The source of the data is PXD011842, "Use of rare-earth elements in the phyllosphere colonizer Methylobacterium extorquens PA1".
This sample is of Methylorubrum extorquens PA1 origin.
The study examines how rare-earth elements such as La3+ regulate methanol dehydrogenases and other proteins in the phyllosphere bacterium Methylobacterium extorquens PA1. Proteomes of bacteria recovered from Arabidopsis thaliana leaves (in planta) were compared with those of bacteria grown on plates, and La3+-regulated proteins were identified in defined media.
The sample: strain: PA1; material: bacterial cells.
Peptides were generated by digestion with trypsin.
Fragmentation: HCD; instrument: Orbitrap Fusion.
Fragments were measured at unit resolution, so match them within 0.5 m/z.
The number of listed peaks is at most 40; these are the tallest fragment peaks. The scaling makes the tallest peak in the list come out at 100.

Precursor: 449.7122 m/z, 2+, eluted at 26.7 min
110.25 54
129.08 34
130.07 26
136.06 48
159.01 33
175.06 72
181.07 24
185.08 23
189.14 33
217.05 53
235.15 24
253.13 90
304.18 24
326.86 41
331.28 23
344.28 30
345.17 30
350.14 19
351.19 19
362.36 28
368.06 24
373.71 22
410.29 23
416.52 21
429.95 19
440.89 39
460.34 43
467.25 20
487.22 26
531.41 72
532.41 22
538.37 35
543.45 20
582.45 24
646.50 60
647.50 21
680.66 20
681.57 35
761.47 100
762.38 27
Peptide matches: {"HDDGLWR": 0.99}
Modified residues: none
Matched intensity: 48%
Bond coverage: 5 of 6
Observed mass: 897.410 Da
Order not fixed by the main ion series: G4-L5
Matched peaks:
  175.06 y1
  531.41 y4
  646.50 y5
  761.47 y6
  253.13 b2
  368.06 b3
  538.37 b5
  344.28 y2-NH3
  235.15 b2-H2O
  350.14 b3-H2O
  440.89 parent-H2O++
  159.01 imm. W
  532.41 y4 13C
  647.50 y5 13C
  762.38 y6 13C